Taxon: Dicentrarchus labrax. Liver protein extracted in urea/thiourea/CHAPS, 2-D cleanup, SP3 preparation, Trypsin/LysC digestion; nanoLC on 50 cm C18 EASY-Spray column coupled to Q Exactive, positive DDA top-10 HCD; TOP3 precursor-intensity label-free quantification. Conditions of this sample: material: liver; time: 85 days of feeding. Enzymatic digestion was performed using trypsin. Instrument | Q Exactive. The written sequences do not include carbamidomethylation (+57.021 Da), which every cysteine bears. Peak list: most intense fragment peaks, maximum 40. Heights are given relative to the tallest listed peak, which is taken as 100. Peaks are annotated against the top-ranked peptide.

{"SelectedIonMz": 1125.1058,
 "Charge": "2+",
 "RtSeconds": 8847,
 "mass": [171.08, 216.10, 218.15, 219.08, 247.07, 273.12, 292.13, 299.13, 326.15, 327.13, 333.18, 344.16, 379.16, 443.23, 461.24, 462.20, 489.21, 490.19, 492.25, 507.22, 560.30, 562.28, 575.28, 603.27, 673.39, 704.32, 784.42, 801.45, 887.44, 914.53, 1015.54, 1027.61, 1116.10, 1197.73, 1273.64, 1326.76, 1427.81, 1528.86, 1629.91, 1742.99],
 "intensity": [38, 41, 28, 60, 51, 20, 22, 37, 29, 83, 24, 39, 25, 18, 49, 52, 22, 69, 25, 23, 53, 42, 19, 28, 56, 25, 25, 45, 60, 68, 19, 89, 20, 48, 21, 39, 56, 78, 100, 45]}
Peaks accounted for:
  218.15 y2
  333.18 y3
  461.24 y4
  560.30 y5
  673.39 y6
  801.45 y7
  914.53 y8
  1027.61 y9
  1197.73 y11
  1326.76 y12
  1427.81 y13
  1528.86 y14
  1629.91 y15
  1742.99 y16
  216.10 b2
  273.12 b3
  344.16 b4
  507.22 b5
  443.23 y4-H2O
  784.42 y7-NH3
  326.15 b4-H2O
  327.13 b4-NH3
  489.21 b5-H2O
  490.19 b5-NH3
  603.27 b6-NH3
  704.32 b7-NH3
  1116.10 precursor-H2O²⁺
  292.13 internal GAY
  379.16 internal SGAY
Top hit: QSGAYLTTTEAVLLQLVQDAK
Estimated confidence: 0.99
Competing matches: n/a
Modifications: none | Molecular formula: C99H165N25O34 | Error: +0.9 ppm | Explained intensity: 75% | From protein: Isochorismatase domain containing 2 (A0A8C4DFE2) | Protein's organism: Dicentrarchus labrax